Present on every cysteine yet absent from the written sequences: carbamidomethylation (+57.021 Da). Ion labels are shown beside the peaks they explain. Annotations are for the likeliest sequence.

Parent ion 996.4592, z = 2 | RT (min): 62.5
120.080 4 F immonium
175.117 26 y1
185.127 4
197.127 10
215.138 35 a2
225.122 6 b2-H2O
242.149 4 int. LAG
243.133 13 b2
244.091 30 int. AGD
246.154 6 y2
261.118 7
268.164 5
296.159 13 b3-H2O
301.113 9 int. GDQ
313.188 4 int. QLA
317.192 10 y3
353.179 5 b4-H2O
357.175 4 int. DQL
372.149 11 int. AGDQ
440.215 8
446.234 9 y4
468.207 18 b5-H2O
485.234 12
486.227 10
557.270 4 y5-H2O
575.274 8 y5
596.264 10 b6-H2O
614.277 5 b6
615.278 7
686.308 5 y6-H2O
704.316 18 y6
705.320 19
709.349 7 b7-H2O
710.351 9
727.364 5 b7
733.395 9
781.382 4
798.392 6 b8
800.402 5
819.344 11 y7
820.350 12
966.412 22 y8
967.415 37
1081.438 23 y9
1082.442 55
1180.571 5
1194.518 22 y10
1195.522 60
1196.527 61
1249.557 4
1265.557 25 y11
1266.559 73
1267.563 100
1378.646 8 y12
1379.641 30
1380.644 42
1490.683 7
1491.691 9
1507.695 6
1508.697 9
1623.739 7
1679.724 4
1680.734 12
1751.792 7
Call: ELAGDQLALDFDEEEAAR - confident
Modified residues: none
Elemental formula: C84H130N22O34
Calculated monoisotopic mass: 1990.9120 Da
Precursor mass error: -4.1 ppm
Matched intensity: 37%
Bonds covered: 13 of 17
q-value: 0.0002
Stretches of unproven order: E1-L2, A3-Q6

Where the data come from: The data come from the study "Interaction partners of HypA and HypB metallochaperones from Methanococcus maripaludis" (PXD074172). The sample analysed here came from Methanococcus maripaludis. Sample conditions: material: Strep-Tactin affinity-purified protein complexes. Protease for the digest: trypsin. Instrument for these spectra: Orbitrap Fusion Lumos.